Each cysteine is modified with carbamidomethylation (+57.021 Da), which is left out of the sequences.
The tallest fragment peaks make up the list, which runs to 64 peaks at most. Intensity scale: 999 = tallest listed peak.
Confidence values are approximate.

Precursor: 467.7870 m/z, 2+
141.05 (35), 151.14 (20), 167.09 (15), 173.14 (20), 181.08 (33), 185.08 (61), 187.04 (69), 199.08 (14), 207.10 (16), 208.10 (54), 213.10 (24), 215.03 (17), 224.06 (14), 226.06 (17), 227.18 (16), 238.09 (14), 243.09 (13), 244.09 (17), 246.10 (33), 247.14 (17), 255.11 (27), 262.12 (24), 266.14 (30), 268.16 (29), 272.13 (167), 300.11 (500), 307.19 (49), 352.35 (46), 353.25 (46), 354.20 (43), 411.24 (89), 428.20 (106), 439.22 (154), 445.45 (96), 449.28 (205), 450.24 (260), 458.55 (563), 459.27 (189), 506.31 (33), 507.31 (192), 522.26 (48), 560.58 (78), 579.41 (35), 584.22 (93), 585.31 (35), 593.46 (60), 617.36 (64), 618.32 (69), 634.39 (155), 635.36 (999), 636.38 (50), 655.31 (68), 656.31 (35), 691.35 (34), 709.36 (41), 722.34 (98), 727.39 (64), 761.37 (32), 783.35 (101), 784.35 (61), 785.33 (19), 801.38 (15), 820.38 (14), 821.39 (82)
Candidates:
1) LWQTVVGK(+4.03), high, 99%
Error: +0.9 ppm
Bond coverage: 6 of 7
Protein match: Serine-threonine kinase receptor-associated protein (STRAP, Q9Y3F4)
Measured neutral mass: 933.559 Da
Peak assignments:
- 151.14: y1
- 208.10: y2
- 307.19: y3
- 507.31: y5
- 635.36: y6
- 821.39: y7
- 300.11: b2
- 428.20: b3
- 727.39: b6
- 784.35: b7
- 617.36: y6-H2O
- 618.32: y6-NH3
- 709.36: b6-H2O
- 272.13: a2
- 411.24: b3-NH3 or y7 2+
- 458.55: prec-H2O 2+
- 636.38: y6 isotope
- 785.33: b7 isotope

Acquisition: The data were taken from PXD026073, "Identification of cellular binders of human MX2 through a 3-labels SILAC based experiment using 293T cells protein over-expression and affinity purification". The sample was sourced from Homo sapiens. Sample details: strain: 293T; material: cell lysate; extract: streptavidin affinity purification. Protein digestion was performed with trypsin. Spectrometer: LTQ Orbitrap Velos. Fragment masses are of low resolution, good to about 0.5 m/z.